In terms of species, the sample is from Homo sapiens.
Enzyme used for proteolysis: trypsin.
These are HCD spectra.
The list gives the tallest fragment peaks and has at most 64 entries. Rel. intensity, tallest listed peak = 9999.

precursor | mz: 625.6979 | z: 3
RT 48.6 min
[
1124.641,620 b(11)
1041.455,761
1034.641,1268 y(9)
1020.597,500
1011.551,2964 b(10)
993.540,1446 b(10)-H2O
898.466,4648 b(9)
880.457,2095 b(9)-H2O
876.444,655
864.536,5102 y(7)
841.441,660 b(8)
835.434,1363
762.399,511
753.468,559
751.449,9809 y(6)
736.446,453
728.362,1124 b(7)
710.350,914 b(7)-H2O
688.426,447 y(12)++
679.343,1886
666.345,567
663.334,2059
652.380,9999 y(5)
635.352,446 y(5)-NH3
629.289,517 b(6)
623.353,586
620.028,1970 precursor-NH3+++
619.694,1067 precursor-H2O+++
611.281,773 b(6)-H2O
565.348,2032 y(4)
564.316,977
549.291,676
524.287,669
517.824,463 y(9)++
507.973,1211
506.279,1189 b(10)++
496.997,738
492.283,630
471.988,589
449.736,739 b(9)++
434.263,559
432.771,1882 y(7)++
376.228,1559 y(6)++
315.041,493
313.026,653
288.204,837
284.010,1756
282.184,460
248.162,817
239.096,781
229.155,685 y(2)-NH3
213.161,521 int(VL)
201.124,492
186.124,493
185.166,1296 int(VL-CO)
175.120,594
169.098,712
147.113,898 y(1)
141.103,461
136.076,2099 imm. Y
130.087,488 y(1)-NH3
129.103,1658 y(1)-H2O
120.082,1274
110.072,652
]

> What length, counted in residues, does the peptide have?
The peptide has 17 residues.

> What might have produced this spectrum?
EGANKEVLGILVSYRVK, high

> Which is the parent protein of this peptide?
Beta-arrestin-2 (ARRB2, P32121), residues 309 to 325.

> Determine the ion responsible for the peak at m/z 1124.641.
The m/z 1124.641 peak is b(11), meaning the first 11 residues (EGANKEVLGIL), charge 1+.

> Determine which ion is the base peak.
Identity of m/z 652.380: y(5) - the last 5 residues (SYRVK), charge 1+.

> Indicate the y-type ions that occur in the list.
y1, y4, y5, y6, y7, y9 and y12.